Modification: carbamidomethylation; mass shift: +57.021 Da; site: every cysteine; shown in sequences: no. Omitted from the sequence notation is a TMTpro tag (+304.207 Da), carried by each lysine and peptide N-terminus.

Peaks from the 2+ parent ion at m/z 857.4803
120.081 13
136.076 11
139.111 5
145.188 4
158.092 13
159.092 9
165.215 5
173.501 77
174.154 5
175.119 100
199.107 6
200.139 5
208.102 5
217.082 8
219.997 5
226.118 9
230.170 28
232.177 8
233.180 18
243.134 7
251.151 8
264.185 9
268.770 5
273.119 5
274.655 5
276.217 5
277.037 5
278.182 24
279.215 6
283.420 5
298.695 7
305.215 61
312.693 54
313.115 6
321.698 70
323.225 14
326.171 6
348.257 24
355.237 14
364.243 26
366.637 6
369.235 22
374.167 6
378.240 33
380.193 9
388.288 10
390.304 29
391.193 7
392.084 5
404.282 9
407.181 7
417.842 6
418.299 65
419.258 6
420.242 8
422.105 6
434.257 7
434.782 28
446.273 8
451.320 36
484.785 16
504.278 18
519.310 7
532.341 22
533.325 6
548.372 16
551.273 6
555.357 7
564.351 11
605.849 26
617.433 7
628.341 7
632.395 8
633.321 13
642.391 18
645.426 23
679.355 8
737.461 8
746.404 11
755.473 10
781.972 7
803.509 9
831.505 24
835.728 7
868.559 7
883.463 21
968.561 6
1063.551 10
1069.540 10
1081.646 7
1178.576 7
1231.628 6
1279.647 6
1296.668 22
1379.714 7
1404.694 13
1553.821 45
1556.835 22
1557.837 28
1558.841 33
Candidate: INLWHLEITDR (confidence 99%)
PTMs: only the fixed ones; Calculated monoisotopic mass: 1712.9534 Da; Mass error: -4.3 ppm; Share of listed intensity explained: 35%; Bonds covered: 9 of 10; Precursor neutral mass: 1712.946 Da; Stretches of unproven order: T9-D10
Fragment matches: 158.092: y1-NH3+; 159.092: immonium W; 175.119: y1+; 273.119: y2-NH3+; 305.215: intact tag; 374.167: y3-NH3+; 380.193: internal-HLE; 390.304: a1+; 391.193: y3+; 418.299: b1+; 484.785: b5++; 504.278: y4+; 532.341: b2+; 551.273: internal-NLWH; 605.849: b7++; 617.433: a3+; 633.321: y5+; 645.426: b3+; 746.404: y6+; 803.509: a4+; 831.505: b4+; 883.463: y7+; 968.561: b5+; 1069.540: y8+; 1081.646: b6+; 1279.647: y10-NH3+; 1296.668: y10+

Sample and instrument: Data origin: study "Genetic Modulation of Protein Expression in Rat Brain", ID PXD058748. Sample from Rattus norvegicus. Recorded for this sample: material: whole brain. Cleavage enzyme: trypsin. MS/MS on Orbitrap Fusion, fragmentation by HCD.